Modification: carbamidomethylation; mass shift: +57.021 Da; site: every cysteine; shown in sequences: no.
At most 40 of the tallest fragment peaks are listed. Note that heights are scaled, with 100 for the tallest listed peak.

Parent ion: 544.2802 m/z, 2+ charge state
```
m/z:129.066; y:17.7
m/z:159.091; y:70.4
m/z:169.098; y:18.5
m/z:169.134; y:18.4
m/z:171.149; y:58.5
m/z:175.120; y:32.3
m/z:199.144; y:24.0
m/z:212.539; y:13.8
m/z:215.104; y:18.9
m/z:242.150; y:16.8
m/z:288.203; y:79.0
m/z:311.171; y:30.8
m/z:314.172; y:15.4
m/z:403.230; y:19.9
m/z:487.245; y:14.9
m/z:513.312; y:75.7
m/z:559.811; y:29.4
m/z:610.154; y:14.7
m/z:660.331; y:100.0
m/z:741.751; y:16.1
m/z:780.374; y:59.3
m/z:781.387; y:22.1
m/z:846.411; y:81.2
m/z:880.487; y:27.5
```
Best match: GALWGAEDIR
ID confidence: 0.99
Mods: none
Error: +0.0 ppm
Matched intensity: 48%
Bonds covered: 6 of 9
Species: Homo sapiens
Measured neutral mass: 1086.546 Da
Stretches of unproven order: G1-A2, G5-E7
Fragment annotation:
y_6: 660.331
y_7: 846.411
y_2: 288.203
imm(W): 159.091
y_1: 175.120
y_3: 403.230
b_2: 129.066
b_3: 242.150

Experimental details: The origin of the sample is Homo sapiens. Kidney biopsies from children and adults with idiopathic nephrotic syndrome, classified as minimal change disease or focal segmental glomerulosclerosis across three age groups, were laser-microdissected into glomeruli and tubulointerstitium and analysed by label-free proteomics. The aim was to find proteomic patterns related to histological pattern and age. Sample conditions: material: laser-microdissected kidney biopsy tissue (FFPE); clinical group: idiopathic nephrotic syndrome. Enzyme used for proteolysis: trypsin. The mass spectrometer used was Orbitrap Exploris 480, with HCD as the fragmentation method.